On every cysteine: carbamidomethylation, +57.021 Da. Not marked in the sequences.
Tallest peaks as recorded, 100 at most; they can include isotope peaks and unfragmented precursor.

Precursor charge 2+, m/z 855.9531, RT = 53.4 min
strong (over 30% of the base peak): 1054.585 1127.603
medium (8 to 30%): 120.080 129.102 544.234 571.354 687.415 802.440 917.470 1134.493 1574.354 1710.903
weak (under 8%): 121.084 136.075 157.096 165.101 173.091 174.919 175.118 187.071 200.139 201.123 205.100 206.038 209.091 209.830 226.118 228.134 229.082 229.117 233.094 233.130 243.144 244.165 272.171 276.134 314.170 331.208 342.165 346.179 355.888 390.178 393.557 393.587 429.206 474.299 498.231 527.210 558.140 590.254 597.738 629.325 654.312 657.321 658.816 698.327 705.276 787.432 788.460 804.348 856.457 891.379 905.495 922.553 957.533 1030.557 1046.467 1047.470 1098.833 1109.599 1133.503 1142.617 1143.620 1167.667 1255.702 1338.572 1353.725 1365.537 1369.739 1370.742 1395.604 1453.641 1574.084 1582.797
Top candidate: KGENDIPGLTDVSIPR
Reliability: 99%
Elemental formula: C73H123N21O26; Calculated mass: 1709.8948 Da; Precursor mass error: -1.8 ppm; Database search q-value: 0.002; From protein: 40S ribosomal protein S6 (G4LXT2); Neutral mass: 1709.892 Da
Identified fragments: 175.118 [y_1+], 272.171 [y_2+], 429.206 [b_4+], 527.210 [b_5-NH3+], 544.234 [b_5+], 571.354 [y_5+], 629.325 [a_6+], 657.321 [b_6+], 787.432 [y_7+], 957.533 [y_9+], 1054.585 [y_10+], 1167.667 [y_11+], 1582.797 [y_15+], 1710.903 [prec+]

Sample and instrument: Organism: Schistosoma mansoni. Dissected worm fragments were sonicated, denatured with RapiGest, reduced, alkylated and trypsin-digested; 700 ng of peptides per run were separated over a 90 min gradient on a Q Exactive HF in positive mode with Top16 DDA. Protein digestion was performed with trypsin. Spectra from Q Exactive HF.